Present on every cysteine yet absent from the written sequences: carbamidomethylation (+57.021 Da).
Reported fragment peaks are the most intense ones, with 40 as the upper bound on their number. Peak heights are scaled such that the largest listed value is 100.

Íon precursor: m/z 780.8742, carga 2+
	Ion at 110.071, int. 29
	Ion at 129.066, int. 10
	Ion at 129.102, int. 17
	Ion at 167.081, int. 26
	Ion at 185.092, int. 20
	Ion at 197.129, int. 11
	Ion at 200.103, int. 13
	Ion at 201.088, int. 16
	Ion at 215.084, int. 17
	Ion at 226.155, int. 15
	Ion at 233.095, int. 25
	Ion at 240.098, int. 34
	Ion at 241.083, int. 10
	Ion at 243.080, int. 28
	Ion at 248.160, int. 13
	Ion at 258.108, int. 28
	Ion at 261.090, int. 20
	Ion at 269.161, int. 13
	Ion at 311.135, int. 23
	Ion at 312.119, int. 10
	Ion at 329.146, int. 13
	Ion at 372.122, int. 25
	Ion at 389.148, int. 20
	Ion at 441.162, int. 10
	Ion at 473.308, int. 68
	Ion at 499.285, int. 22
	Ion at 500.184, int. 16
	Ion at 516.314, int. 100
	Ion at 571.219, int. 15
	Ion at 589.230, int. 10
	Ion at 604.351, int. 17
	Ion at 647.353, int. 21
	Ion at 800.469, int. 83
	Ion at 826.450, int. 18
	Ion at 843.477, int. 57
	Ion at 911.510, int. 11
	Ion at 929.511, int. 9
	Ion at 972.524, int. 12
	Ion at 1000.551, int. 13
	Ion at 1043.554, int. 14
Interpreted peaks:
  516.31 y4
  843.48 y7
  240.10 internal-EQ-H2O
  243.08 b2-H2O
  258.11 internal-EQ
  372.12 b3-H2O
  233.10 a2
  311.14 internal-EQA-H2O
  499.29 y4-NH3
  647.35 y5
  261.09 b2
  389.15 internal-MEQ
  826.45 y7-NH3
  129.10 y1-H2O
  500.18 b4-H2O
  201.09 internal-AE
  571.22 b5-H2O
  1043.55 y9
  329.15 internal-EQA
  200.10 internal-QA
  269.16 internal-PK(carb)
  248.16 y2
  972.52 y8
  197.13 internal-PV
  589.23 b5
Call: EMEQAEPVMPK(carb)TK
Reliability: 0.90
Alternative assignments: none close
Modifications: carbamylation on K11
Monoisotopic mass: 1559.7324 Da
Precursor mass error: +0.9 ppm
Matched intensity: 63%
Bond coverage: 7 of 12
Protein: Filamin-A (DPMN_032751, A0A9D4RKE0)
Taxon: Dreissena polymorpha
Neutral mass: 1559.734 Da
Residues whose order the peaks leave open: E1-M2, E3-Q4, P7-V8, P10-K11, T12-K13

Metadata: The sample was obtained from Dreissena polymorpha. Proteins were cut into peptides with trypsin. Instrument of acquisition: Q Exactive HF.